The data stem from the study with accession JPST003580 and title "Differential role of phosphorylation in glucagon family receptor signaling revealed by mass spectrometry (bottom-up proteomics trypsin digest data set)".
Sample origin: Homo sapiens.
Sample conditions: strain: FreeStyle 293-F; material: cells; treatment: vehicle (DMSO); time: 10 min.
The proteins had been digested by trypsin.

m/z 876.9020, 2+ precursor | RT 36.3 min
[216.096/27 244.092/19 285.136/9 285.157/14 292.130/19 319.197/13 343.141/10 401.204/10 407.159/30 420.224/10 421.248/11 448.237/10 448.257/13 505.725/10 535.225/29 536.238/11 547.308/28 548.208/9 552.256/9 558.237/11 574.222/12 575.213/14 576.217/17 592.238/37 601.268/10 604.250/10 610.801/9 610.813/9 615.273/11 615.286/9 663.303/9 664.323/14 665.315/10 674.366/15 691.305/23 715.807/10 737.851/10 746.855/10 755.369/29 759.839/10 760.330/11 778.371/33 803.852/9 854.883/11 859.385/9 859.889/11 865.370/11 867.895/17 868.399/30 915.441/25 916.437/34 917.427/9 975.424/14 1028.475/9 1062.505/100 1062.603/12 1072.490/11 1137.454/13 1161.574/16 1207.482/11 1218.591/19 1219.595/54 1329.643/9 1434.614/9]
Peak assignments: 319.197 (y3 +TAK); 448.237 (y4 +E); 547.308 (y5 +V); 778.371 (y7 +C(cam)A); 915.441 (y8 +H); 1062.505 (y9 +F); 1161.574 (y10 +V); 1218.591 (y11 +G); 755.369 (y13 2+ +YQ); 244.092 (b2 +(cam)-GE); 407.159 (b3 +Y); 535.225 (b4 +Q); 592.238 (b5 +G); 691.305 (b6 +V); 975.424 (b8 +FH); 1434.614 (b12); 803.852 (b14 2+ +TA); 1329.643 (y12-NH3); 665.315 (y12-NH3 2+); 746.855 (y13-NH3 2+); 574.222 (b5-H2O); 575.213 (b5-NH3); 216.096 (a2); 867.895 (precursor-H2O 2+); 868.399 (precursor-NH3 2+); 285.136 (int. FH); 285.157 (int. QGV); 292.130 (int. YQ); 401.204 (int. AVET)
Peptide matches:
1) (cam)-GEYQGVFHC(cam)AVETAK (favoured)